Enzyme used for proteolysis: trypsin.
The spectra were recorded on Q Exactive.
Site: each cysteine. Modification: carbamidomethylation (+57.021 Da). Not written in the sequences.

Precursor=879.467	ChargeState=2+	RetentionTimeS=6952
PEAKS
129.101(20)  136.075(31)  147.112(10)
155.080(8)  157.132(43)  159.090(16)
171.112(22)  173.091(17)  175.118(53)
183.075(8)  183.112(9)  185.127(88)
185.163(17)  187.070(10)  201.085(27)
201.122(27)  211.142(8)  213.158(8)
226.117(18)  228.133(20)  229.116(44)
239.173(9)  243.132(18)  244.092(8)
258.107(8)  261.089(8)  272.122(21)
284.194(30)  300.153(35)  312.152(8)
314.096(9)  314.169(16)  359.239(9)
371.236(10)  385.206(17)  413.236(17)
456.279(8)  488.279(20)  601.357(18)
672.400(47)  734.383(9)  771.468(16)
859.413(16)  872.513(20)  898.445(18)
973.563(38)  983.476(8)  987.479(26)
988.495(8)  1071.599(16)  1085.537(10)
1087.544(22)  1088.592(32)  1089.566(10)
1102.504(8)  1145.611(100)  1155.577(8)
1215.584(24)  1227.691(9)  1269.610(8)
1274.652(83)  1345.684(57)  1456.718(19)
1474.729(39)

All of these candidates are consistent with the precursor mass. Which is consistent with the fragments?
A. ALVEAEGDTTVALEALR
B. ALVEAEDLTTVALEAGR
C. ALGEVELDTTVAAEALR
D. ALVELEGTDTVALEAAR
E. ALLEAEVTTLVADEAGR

(A)

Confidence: confident, 99%
Identified fragments:
a2+: 157.132
int VA: 171.112
int EA-CO: 173.091
y1+: 175.118
int EA-H2O: 183.075
int TV-H2O: 183.112
b2+: 185.127
int LV-CO: 185.163
int EG: 187.070
int EA: 201.085
int TV: 201.122
int LV: 213.158
int VE: 229.116
int LE: 243.132
int AEG: 258.107
b3+: 284.194
int VEA: 300.153
int ALE: 314.169
y3+: 359.239
int ALEA: 385.206
b4+: 413.236
y4+: 488.279
y5+: 601.357
y6+: 672.400
y7+: 771.468
y8+: 872.513
y9+: 973.563
y10+: 1088.592
y11+: 1145.611
y12+: 1274.652
y13+: 1345.684
y14-H2O+: 1456.718
y14+: 1474.729